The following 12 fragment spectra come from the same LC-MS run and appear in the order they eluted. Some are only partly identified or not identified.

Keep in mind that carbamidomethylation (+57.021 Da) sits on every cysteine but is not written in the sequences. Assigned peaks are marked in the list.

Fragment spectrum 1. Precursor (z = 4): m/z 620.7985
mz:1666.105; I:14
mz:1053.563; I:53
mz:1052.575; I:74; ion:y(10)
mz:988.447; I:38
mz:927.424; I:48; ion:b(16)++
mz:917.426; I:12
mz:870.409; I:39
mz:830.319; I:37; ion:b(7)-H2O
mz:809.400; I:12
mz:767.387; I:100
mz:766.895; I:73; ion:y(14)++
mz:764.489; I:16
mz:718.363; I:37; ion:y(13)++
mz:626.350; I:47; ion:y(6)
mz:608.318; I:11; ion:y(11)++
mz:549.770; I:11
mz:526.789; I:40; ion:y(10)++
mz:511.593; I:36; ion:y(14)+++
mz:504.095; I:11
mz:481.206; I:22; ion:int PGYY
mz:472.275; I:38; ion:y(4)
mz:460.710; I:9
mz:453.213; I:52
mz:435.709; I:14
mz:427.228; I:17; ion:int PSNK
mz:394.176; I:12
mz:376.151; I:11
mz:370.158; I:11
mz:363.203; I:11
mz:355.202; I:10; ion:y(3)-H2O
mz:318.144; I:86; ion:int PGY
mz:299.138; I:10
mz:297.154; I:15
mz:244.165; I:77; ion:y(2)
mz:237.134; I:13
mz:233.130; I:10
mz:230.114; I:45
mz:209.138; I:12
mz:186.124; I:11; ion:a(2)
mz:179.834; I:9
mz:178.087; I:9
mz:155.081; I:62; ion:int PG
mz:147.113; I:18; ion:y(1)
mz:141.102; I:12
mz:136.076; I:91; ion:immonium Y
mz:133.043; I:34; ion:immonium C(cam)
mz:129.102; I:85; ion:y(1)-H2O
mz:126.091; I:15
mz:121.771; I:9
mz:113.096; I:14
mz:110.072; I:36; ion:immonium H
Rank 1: VNHSYCSVPGYYPSNKPGVEPK as its M+1 isotope - highly likely
Theoretical neutral mass: 2478.1638 Da; Intensity explained: 62%; Protein match: E3 SUMO-protein ligase PIAS4 (Pias4, Q9JM05); Species: Mus musculus; Observed mass: 2479.165 Da (M+1 peak)

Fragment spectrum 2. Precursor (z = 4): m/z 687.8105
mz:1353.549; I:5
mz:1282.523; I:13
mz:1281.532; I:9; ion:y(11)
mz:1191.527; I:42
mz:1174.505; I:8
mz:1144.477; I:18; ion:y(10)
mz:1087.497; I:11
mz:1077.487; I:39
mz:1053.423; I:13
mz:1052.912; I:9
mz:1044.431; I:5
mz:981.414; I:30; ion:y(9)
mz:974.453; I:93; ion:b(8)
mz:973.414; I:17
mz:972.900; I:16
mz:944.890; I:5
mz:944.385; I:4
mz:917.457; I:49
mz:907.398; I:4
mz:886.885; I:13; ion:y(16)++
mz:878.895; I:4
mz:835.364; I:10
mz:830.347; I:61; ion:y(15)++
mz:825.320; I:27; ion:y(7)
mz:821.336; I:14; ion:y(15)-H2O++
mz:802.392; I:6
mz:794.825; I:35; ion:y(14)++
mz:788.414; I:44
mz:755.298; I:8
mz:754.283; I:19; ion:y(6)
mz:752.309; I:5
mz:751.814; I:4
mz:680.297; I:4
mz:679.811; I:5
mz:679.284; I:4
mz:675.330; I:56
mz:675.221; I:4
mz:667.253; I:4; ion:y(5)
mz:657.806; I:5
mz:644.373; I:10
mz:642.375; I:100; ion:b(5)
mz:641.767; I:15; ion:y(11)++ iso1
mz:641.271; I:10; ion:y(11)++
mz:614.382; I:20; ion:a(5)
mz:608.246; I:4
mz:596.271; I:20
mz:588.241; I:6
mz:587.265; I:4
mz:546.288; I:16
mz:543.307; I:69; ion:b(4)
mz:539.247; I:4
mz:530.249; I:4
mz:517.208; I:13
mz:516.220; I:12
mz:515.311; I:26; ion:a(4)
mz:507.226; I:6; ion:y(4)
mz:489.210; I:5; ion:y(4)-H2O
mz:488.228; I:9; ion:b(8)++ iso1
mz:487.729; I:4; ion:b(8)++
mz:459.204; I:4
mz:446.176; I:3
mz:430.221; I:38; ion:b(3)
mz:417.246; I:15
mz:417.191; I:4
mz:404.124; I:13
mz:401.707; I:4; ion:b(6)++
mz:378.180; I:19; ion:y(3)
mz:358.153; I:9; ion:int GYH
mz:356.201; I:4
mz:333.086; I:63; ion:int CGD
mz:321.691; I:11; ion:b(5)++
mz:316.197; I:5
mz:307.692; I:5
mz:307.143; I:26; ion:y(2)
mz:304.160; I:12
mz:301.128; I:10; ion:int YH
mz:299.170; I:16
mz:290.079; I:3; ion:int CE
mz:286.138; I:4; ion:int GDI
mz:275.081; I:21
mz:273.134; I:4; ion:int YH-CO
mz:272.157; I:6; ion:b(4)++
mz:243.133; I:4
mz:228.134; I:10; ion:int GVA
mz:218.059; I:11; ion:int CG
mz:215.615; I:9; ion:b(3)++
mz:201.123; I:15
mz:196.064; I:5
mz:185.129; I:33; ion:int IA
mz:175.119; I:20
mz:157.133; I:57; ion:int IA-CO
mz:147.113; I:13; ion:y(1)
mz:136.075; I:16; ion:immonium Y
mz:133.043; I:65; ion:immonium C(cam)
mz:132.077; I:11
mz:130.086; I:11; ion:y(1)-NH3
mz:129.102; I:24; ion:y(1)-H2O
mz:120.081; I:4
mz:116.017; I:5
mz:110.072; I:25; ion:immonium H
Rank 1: RLCLVCGDIASGYHYGVASCEACK as its M+2 isotope - almost certain
Theoretical neutral mass: 2745.2131 Da; Intensity explained: 62%; Observed mass: 2747.213 Da (M+2 peak)

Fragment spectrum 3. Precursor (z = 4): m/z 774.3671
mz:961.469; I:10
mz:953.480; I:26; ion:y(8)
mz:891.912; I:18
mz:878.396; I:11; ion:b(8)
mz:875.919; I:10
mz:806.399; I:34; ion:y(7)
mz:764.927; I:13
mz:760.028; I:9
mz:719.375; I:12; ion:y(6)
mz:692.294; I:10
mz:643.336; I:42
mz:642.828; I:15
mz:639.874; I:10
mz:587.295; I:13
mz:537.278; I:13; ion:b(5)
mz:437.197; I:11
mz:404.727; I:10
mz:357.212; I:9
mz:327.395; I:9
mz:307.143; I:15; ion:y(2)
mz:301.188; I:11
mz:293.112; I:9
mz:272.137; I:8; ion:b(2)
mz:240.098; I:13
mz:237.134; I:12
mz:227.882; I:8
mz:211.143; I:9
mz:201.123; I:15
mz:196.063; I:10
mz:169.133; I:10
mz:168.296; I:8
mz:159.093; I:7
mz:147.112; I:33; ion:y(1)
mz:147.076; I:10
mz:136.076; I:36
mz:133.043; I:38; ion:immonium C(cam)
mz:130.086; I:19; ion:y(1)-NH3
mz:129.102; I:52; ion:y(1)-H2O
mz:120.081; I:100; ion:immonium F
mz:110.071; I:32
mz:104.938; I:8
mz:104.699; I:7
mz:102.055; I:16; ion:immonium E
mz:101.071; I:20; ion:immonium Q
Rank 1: DRPPAPEDVSMKEESLCQAFSDALLCK as its M+1 isotope - highly likely
Theoretical neutral mass: 3092.4253 Da; Intensity explained: 50%; Protein match: G2/mitotic-specific cyclin-B2 (Ccnb2, P30276); Species: Mus musculus; Observed mass: 3093.439 Da (M+1 peak)

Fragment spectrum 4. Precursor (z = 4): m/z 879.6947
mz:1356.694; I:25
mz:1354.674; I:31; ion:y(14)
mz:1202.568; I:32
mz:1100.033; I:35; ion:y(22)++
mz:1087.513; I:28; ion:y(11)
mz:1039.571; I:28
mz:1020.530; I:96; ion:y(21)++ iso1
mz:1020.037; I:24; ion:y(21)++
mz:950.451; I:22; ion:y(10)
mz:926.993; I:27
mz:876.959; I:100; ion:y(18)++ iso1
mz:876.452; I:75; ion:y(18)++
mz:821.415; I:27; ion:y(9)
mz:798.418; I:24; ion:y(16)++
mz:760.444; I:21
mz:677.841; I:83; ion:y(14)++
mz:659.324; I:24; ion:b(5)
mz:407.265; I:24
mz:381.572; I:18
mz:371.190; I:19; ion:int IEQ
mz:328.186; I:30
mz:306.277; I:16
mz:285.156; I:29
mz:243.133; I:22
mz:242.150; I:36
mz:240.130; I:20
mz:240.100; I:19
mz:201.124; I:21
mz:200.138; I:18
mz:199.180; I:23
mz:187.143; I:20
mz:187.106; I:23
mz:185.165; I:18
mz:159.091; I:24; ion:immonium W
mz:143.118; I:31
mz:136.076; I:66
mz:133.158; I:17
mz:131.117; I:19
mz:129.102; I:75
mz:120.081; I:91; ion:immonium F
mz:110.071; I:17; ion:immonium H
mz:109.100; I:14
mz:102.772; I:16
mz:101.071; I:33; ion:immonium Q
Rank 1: KSEQWATIEQLCSTVGVQLPGLHEFGAVGGSAR as its M+3 isotope - more likely than not or KSEQ[Deamidated]WATIEQLCSTVGVQLPGLHEFGAVGGSAR as its M+2 isotope - less likely or KSEQWATIEQ[Deamidated]LCSTVGVQLPGLHEFGAVGGSAR as its M+2 isotope - less likely
Deamidation and a 13C precursor both add about 1 Da.
Protein match: Nuclear protein localization protein 4 homolog (Nploc4, P60670); Species: Mus musculus; Observed mass: 3514.750 Da (M+3 peak)

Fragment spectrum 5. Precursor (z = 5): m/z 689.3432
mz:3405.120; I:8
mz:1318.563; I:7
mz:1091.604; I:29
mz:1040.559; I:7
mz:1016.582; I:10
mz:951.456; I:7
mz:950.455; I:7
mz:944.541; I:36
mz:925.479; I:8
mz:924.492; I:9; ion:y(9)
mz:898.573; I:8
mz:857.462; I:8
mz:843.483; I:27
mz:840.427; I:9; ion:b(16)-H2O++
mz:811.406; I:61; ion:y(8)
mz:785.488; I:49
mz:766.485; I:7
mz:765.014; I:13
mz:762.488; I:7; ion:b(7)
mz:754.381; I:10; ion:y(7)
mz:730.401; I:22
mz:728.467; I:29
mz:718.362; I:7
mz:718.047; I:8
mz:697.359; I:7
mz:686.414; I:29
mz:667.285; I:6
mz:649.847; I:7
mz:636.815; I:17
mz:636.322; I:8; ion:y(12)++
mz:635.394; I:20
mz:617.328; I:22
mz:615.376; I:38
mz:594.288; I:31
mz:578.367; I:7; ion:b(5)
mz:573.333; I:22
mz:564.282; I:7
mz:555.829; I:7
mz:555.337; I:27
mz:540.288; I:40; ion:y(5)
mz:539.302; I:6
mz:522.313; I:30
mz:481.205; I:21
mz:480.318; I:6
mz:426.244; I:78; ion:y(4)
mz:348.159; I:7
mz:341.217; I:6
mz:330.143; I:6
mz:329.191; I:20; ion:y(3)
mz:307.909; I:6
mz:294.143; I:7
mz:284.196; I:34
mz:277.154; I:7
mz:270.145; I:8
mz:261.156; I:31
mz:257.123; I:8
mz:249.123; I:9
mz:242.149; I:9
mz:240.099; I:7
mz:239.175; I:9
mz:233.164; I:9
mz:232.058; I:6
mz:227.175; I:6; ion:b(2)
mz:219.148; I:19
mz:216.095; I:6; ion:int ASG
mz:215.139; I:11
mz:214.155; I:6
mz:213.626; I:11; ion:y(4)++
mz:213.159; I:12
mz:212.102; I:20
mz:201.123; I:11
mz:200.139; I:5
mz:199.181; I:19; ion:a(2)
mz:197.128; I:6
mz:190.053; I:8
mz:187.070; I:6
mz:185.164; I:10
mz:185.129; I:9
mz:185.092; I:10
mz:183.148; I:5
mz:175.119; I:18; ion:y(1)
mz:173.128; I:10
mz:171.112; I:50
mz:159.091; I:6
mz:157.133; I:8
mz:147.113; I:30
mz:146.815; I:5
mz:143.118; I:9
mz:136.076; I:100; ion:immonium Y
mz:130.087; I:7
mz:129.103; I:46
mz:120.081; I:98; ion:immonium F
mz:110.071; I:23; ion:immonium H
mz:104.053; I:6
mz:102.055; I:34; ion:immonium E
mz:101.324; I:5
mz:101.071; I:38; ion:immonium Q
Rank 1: ILHTLLASGEDALDFTQESEPSYIGDVNPPGR as its M+1 isotope - highly likely
Theoretical neutral mass: 3440.6736 Da; Intensity explained: 36%; Protein match: Nuclear pore complex protein Nup93 (Nup93, Q8BJ71); Species: Mus musculus; Observed mass: 3441.680 Da (M+1 peak)

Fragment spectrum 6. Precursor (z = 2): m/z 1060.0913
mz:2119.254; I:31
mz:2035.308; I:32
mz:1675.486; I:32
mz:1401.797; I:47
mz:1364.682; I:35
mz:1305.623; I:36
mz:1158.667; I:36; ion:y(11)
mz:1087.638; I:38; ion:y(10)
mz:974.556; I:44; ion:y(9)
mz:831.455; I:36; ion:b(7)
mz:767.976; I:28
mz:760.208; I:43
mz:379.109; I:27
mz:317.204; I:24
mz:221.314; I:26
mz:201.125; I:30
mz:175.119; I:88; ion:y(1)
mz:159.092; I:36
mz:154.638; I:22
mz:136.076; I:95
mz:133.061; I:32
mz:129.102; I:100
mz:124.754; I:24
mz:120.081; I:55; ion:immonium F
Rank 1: KFEAEILEAISSNSVVIIR as its M+1 isotope - highly likely
Theoretical neutral mass: 2117.1732 Da; Intensity explained: 30%; Protein match: ATP-dependent RNA helicase A (Dhx9, O70133); Species: Mus musculus; Observed mass: 2118.168 Da (M+1 peak)

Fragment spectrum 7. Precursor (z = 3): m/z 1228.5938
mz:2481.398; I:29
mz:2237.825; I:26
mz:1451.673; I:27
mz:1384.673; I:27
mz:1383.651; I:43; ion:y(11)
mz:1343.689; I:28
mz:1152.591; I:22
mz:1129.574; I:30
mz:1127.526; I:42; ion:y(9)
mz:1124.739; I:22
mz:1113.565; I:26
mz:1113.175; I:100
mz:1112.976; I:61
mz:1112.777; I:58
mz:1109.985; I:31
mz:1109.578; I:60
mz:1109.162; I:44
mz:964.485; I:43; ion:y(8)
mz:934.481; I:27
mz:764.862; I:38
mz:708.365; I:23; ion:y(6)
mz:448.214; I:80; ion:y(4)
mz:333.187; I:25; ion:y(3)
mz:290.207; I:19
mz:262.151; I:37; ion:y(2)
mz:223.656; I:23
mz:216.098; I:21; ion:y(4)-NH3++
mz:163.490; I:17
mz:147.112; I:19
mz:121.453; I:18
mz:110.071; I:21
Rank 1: MEGVANGVAVGQQSTGLSDISAQVQQYQQFLDASR as its M+1 isotope - less likely or MEGVAN[Deamidated]GVAVGQQSTGLSDISAQVQQYQQFLDASR - less likely
Deamidation and a 13C precursor both add about 1 Da.
Observed mass: 3682.760 Da (M+1 peak)

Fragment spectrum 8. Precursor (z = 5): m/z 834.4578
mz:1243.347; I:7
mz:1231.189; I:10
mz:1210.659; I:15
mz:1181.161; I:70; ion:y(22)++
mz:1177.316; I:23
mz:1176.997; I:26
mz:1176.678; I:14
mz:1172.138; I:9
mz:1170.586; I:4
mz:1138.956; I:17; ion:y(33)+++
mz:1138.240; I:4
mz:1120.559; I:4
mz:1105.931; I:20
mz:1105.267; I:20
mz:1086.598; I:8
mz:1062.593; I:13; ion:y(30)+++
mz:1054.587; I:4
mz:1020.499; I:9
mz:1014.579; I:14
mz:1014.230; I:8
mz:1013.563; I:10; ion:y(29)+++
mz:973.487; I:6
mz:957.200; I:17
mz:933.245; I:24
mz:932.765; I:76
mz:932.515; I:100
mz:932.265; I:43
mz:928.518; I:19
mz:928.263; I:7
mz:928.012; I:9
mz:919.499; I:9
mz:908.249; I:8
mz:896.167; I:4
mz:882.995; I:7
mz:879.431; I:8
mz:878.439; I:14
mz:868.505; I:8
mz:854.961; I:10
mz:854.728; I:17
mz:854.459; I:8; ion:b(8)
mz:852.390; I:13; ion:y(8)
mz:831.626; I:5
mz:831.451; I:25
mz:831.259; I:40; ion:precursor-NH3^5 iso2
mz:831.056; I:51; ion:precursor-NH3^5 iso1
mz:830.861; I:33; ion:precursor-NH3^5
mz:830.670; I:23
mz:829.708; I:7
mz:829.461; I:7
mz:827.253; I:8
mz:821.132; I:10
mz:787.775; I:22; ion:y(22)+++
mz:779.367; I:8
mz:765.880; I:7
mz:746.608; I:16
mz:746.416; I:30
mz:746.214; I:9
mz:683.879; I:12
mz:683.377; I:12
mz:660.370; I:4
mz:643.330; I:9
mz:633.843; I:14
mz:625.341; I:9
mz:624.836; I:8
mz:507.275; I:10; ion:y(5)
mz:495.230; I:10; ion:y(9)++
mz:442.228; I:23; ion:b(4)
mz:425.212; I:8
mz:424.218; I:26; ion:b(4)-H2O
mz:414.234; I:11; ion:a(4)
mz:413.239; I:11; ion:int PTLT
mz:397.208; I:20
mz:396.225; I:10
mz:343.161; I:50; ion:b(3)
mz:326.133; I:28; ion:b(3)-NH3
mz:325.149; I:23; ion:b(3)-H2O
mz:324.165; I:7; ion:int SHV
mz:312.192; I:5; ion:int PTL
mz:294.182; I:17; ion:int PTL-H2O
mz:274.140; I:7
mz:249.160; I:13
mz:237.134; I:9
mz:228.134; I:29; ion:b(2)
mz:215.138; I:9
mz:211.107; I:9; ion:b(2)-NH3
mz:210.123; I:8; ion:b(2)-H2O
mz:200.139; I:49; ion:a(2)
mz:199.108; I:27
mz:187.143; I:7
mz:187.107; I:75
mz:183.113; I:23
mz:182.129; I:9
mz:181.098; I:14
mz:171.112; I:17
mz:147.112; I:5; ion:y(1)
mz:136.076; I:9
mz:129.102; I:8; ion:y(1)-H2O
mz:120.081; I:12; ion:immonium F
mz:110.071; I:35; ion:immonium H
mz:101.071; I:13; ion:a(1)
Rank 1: QVDVPTLTGAFGILASHVPTLQVLRPGLVVVHTEDGTTTK as its M+1 isotope - more likely than not or QVDVPTLTGAFGILASHVPTLQ[Deamidated]VLRPGLVVVHTEDGTTTK - less likely
Deamidation and a 13C precursor both add about 1 Da.
Observed mass: 4167.253 Da (M+1 peak)

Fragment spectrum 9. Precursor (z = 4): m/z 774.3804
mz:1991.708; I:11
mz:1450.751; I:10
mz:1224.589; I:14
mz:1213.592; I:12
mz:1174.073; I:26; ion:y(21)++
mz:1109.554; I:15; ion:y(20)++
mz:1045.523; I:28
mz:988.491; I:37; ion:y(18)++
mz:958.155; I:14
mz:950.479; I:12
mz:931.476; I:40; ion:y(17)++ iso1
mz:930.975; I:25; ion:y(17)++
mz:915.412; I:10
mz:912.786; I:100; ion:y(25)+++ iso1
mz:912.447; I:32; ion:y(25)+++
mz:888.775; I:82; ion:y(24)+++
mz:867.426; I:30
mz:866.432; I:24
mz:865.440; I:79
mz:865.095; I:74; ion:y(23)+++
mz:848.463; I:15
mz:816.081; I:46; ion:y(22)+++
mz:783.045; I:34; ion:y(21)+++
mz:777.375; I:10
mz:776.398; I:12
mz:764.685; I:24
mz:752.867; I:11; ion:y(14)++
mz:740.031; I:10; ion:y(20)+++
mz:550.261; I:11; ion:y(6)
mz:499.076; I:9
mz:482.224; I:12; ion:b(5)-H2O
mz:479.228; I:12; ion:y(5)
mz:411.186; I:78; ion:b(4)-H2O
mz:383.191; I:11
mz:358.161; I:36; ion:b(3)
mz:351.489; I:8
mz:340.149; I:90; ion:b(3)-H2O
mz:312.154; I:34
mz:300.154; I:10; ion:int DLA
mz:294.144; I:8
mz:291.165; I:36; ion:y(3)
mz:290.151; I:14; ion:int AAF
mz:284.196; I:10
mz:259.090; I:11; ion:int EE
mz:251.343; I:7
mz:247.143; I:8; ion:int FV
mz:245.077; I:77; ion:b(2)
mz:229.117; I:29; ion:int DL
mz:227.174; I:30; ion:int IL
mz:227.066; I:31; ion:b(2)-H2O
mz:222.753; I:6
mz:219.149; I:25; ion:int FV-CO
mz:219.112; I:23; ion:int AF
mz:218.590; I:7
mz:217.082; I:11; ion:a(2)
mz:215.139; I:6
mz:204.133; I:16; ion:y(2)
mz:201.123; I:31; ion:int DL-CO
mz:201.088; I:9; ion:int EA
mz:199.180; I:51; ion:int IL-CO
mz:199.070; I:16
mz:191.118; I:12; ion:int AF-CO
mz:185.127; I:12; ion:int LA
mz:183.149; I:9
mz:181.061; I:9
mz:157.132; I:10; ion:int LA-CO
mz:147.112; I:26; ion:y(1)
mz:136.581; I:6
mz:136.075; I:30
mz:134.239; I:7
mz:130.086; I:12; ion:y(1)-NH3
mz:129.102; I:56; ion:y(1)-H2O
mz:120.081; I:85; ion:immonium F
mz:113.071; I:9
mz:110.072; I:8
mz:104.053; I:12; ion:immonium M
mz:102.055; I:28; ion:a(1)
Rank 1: EDLAAFVEELDKVEAQEREDILAGMSGK as its M+2 isotope - almost certain
Theoretical neutral mass: 3091.5020 Da; Intensity explained: 74%; Protein match: DNA topoisomerase 2-beta (Top2b, Q64511); Species: Mus musculus; Observed mass: 3093.492 Da (M+2 peak)

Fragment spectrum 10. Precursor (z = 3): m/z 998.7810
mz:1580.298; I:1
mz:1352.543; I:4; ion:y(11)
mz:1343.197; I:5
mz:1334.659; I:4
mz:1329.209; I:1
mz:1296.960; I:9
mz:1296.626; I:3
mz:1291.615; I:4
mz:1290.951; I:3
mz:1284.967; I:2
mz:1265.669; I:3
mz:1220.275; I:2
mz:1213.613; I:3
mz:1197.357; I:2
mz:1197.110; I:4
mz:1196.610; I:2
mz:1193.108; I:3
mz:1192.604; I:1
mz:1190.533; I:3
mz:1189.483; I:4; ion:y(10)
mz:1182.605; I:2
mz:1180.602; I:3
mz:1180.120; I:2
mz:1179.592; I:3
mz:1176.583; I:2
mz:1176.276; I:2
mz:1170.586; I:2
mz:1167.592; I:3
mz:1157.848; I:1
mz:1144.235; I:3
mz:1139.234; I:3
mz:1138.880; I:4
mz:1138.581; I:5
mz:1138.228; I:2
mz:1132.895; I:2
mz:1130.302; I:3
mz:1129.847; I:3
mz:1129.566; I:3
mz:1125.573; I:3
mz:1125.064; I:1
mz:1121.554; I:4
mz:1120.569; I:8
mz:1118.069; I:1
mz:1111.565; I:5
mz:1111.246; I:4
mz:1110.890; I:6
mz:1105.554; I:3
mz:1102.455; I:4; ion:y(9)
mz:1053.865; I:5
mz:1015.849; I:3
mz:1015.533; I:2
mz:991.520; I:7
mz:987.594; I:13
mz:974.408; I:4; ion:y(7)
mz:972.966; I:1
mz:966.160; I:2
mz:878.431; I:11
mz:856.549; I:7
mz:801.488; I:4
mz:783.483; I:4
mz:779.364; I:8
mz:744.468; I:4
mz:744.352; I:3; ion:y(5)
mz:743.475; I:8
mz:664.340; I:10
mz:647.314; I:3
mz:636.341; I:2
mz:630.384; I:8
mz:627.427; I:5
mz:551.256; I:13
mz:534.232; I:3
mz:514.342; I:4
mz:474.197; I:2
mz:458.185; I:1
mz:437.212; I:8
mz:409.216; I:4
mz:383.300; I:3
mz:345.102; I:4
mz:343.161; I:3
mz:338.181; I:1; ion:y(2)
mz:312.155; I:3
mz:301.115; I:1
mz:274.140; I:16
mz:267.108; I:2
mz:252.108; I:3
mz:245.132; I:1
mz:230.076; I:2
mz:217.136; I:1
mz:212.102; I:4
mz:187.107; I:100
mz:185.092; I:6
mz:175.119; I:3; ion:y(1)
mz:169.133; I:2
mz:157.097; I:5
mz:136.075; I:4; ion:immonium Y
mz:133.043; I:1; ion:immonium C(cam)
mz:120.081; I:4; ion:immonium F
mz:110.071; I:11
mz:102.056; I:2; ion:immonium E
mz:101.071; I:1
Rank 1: LLCVAWSPVDPECIYSGADDFCVYR as its M+2 isotope - about even
Observed mass: 2993.321 Da (M+2 peak)

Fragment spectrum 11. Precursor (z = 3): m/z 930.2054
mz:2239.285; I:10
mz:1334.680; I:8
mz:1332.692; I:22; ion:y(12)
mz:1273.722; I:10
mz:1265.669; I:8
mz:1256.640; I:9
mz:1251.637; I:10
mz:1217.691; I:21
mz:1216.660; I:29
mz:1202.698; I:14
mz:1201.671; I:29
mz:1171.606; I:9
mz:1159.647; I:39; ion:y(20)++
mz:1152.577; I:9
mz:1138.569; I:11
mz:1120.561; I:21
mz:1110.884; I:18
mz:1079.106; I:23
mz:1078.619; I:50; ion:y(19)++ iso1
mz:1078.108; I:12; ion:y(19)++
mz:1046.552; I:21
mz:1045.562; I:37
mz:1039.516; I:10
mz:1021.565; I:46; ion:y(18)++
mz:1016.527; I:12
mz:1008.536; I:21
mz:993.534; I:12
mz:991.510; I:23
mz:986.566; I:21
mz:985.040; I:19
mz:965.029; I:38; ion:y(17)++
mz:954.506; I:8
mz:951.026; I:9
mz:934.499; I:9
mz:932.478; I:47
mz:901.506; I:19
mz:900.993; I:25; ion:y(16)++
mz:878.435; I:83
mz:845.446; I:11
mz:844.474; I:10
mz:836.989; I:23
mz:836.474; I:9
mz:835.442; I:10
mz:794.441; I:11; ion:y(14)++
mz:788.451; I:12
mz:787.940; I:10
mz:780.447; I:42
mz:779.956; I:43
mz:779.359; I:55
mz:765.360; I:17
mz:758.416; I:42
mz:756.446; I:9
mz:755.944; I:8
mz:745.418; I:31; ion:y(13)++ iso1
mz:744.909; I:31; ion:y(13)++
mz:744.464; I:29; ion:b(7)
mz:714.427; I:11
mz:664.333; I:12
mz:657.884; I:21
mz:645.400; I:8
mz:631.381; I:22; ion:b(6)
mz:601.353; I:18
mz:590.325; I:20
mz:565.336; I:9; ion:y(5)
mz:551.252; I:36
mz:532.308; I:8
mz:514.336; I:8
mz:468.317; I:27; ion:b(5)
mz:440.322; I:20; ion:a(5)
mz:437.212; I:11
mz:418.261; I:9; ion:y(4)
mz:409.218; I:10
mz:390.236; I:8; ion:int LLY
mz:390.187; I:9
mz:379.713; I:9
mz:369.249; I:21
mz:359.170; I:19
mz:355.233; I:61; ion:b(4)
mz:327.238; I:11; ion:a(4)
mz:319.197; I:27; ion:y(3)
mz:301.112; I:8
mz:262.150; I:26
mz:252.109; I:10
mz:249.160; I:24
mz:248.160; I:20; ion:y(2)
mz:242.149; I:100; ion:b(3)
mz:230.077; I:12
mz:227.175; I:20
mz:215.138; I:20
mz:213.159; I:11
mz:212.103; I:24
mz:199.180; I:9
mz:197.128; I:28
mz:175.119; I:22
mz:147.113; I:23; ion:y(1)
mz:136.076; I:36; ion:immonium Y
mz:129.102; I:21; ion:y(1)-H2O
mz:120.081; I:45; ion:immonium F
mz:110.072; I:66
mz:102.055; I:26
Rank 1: AAVLLYLLQNVVRPQDQTVVFVATK as its M+3 isotope - almost certain
Theoretical neutral mass: 2784.5902 Da; Intensity explained: 35%; Protein match: ATP-dependent RNA helicase DDX54 (Ddx54, Q8K4L0); Species: Mus musculus; Observed mass: 2787.594 Da (M+3 peak)

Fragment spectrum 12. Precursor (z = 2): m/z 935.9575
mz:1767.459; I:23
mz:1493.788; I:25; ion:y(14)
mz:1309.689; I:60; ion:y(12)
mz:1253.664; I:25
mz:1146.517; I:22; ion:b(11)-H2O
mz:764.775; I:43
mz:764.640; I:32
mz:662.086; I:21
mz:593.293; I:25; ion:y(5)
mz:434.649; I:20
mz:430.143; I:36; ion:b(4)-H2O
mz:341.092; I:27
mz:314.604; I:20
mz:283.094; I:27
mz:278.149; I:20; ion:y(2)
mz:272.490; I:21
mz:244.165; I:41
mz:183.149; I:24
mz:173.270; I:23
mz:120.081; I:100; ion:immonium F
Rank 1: ECSALGGLFQTIISDMK as its M+1 isotope - highly likely
Theoretical neutral mass: 1868.9012 Da; Intensity explained: 45%; Protein match: Protein MTSS 1 (Mtss1, Q8R1S4); Species: Mus musculus; Observed mass: 1869.900 Da (M+1 peak)

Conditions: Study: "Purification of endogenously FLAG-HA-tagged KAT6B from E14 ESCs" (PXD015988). Organism(s): Mus musculus. The sample: strain: E14 embryonic stem cells; material: nuclear extract; genotype: endogenous N-terminal FLAG-HA-tagged Kat6b; treatment: FLAG affinity purification, bait KAT6B; extract: anti-FLAG pull-down eluate, in-gel trypsin digest. The protein sample was treated with trypsin for digestion. Spectra from Orbitrap Fusion Lumos, fragmentation method HCD.